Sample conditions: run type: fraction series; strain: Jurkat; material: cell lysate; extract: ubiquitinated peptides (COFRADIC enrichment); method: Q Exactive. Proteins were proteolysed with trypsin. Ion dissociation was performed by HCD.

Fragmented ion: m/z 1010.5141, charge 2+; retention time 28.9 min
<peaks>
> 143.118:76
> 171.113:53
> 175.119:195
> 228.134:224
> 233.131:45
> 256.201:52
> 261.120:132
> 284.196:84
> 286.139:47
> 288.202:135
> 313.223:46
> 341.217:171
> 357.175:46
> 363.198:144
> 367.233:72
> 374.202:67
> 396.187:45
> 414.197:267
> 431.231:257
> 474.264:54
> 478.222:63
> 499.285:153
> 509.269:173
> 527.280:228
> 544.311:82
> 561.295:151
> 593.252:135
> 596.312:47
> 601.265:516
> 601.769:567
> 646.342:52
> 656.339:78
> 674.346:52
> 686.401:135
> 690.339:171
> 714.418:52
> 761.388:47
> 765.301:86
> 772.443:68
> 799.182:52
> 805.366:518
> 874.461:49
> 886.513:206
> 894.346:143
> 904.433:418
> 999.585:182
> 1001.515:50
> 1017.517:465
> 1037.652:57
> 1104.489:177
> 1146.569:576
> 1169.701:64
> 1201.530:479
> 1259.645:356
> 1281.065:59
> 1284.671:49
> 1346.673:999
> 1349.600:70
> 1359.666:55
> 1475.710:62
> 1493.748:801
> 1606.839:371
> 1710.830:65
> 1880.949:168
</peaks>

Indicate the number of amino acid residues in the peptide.
18 residues long.

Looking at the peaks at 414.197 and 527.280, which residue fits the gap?
Peak-to-peak difference 113.083; matches leucine or isoleucine (L/I), residue mass 113.084.

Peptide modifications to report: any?
Yes. On the peptide: acetylation on the N-terminus.

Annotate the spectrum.
y1 +R at 175.119, y2 +I at 288.202, y4 +GE at 474.264, y5 +S at 561.295, y6 +E at 690.339, y7 +D at 805.366, y8 +V at 904.433, y9 +L at 1017.517, y9 2+ at 509.269, y10 +E at 1146.569, y11 +L at 1259.645, y12 +S at 1346.673, y13 +F at 1493.748, y14 +L at 1606.839, b4 at 414.197, b5 +L at 527.280, b6 +F at 674.346, b7 +S at 761.388, b8 +L at 874.461, b4-H2O at 396.187, b6-H2O at 656.339, a5 at 499.285, prec-H2O 2+ at 1001.515

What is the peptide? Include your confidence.
1) [Acetyl]-GEGKLFSLELVDESGEIR (0.98)